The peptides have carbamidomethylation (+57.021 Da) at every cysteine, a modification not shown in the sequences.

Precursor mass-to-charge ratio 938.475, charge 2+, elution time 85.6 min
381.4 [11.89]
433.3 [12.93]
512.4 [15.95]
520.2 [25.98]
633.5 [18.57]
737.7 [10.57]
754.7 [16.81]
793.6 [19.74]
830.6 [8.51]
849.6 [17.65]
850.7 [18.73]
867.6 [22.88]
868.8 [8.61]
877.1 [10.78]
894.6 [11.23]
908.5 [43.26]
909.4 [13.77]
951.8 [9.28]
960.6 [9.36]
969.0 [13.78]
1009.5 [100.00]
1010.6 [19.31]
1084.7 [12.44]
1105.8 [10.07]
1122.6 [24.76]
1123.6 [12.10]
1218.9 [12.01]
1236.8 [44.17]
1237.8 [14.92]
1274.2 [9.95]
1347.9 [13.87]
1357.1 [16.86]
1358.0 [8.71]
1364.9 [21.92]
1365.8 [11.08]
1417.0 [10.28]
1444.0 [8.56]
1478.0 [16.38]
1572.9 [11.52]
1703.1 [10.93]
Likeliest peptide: ALTLLQNITDCLSEER - 99%
Modifications: only the fixed ones | Intensity explained: 85% | Bonds covered: 11 of 15 | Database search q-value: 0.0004 | Precursor neutral mass: 1874.935 Da | Order not shown by the fragments: A1-L4, E15-R16
What each peak is:
m/z 381.4: b4-H2O
m/z 433.3: y3
m/z 512.4: b5
m/z 520.2: y4
m/z 633.5: y5
m/z 737.7: b7-NH3
m/z 754.7: b7
m/z 793.6: y6
m/z 849.6: b8-H2O
m/z 850.7: b8-NH3
m/z 867.6: b8
m/z 868.8: b8 iso1
m/z 908.5: y7
m/z 909.4: y7 iso1
m/z 951.8: b9-NH3
m/z 969.0: b9
m/z 1009.5: y8
m/z 1010.6: y8 iso1
m/z 1122.6: y9
m/z 1123.6: y9 iso1
m/z 1236.8: y10
m/z 1237.8: y10 iso1
m/z 1347.9: y11-NH3
m/z 1357.1: b12
m/z 1358.0: b12 iso1
m/z 1364.9: y11
m/z 1365.8: y11 iso1
m/z 1444.0: b13
m/z 1478.0: y12
m/z 1572.9: b14

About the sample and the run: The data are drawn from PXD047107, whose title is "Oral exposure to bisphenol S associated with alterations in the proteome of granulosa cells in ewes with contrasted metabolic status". Organism(s): Ovis aries. Sample details: strain: Ile-de-France; material: granulosa cells from preovulatory follicles; fraction: gel band 3. Peptides were generated by digestion with trypsin. The instrument used was LTQ Orbitrap Velos. Expect fragment mass errors of up to 0.5 m/z.